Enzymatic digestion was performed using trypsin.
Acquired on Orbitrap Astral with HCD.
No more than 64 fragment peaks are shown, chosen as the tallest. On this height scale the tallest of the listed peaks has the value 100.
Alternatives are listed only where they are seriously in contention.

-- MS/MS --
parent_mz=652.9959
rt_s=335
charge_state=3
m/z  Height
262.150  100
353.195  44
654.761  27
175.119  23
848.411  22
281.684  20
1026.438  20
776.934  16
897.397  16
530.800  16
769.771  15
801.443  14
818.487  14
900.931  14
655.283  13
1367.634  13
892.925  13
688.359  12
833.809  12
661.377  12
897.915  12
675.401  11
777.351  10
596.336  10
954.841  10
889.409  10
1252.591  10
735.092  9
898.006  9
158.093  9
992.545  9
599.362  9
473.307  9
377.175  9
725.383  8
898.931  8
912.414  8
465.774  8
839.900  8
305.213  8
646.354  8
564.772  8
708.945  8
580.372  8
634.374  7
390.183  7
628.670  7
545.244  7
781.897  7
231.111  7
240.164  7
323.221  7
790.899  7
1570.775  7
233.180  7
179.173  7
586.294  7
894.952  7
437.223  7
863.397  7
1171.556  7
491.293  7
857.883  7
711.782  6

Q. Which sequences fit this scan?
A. {"(tmtpro)-REDILENQFMDSR": "confident, 99%"}

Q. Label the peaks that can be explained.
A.
158.093 → y1-17
175.119 → y1
262.150 → y2
305.213 → whole tag
353.195 → b3^2+
377.175 → y3
530.800 → b6^2+
655.283 → y5
688.359 → b3-17
725.383 → b9^2+
781.897 → b10-18^2+
790.899 → b10^2+
801.443 → b4-17
839.900 → b11-17^2+
848.411 → b11^2+
897.397 → y7
1026.438 → y8
1252.591 → y10
1367.634 → y11

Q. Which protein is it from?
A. Glutathione S-transferase Mu 2 (GSTM2, P28161), residues 96 to 108.

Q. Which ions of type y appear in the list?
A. y1, y2, y3, y5, y7, y8, y10 and y11.

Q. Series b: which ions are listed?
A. b3, b6, b9, b10 and b11.